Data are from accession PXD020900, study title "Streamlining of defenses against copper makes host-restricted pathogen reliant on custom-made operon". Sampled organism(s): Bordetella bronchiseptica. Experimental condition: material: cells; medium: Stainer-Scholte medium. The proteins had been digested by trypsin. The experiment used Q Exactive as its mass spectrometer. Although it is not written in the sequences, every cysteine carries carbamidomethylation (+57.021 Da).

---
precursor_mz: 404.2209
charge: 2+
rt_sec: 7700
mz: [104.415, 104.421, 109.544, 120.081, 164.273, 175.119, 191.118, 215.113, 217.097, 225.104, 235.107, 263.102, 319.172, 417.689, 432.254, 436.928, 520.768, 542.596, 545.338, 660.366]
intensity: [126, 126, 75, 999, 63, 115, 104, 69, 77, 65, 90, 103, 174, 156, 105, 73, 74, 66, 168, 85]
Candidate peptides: {"FDLLSGR": "99%"}
Share of listed intensity explained: 66%
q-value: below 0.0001
Source protein: Outer membrane protein assembly factor BamB (bamB, A0ABR4RC21)
Position in protein: 86-92
Taxon: Bordetella bronchiseptica
Observed mass: 806.427 Da
Stretches of unproven order: S5-G6
Ions assigned: 120.08 [imm(F)], 175.12 [y1], 215.11 [y2-17], 235.11 [a2], 263.10 [b2], 319.17 [y3], 432.25 [y4], 545.34 [y5], 660.37 [y6]